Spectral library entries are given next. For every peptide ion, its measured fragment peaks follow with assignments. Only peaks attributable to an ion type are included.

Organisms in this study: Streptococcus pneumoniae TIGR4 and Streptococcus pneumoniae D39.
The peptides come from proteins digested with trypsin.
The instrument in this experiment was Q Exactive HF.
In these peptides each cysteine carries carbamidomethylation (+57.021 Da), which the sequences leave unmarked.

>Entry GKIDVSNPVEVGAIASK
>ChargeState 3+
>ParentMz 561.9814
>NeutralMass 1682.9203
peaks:
(129.1026 342) "y1-H2O"
(147.1123 169) "y1"
(186.1238 147) "b2"
(216.1347 153) "y2-H2O"
(234.1451 240) "y2"
(242.1511 122) "int(GAI)"
(305.1806 429) "y3"
(326.1685 140) "int(PVE)"
(357.1780 130) "int(EVGA)"
(418.2681 219) "y4"
(513.3083 169) "b5"
(546.3262 540) "y6"
(645.3914 374) "y7"
(696.3729 105) "b7-H2O"
(697.3530 290) "b7-NH3"
(714.3788 1000) "b7"
(756.4326 130) "y8-H2O"
(774.4382 758) "y8"
END
Probability correct: 99%